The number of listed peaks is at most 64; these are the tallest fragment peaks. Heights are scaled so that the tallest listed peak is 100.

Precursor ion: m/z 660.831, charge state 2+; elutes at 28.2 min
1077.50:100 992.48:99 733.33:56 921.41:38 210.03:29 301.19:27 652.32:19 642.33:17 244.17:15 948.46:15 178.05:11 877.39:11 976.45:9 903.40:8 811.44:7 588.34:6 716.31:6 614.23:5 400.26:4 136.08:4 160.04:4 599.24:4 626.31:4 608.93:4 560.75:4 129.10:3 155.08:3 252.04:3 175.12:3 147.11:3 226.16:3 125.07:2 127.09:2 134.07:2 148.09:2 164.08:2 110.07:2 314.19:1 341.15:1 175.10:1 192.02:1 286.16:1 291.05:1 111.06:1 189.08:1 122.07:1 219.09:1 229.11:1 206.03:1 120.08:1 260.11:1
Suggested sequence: REANFDSTVGPK
Confidence: 0.90
Other contenders: n/a
Modifications: none; Monoisotopic mass: 1319.6470 Da; Intensity explained: 53%; Backbone bonds with an ion: 5 of 11; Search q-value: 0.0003; From protein: Photosystem I reaction center subunit V, chloroplastic (PSAG, P14224); Location: 59-70; Neutral mass: 1319.647 Da; Order not fixed by the main ion series: R1-D6, S7-T8
Labelled peaks:
Imm-F	120.08
internal-GP-CO	127.09
y1-H2O+	129.10
y1+	147.11
internal-GP	155.08
y2-H2O+	226.16
y2+	244.17
y6-NH3++	286.16
y3+	301.19
y4+	400.26
y6+	588.34
p-NH3++	652.32
b6+	733.33
b8-H2O+	903.40
b8+	921.41
b10+	1077.50

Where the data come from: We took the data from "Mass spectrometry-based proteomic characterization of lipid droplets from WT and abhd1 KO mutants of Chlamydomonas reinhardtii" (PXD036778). The sample material stems from Chlamydomonas reinhardtii. The digesting enzyme was trypsin. Acquisition instrument: Q Exactive HF.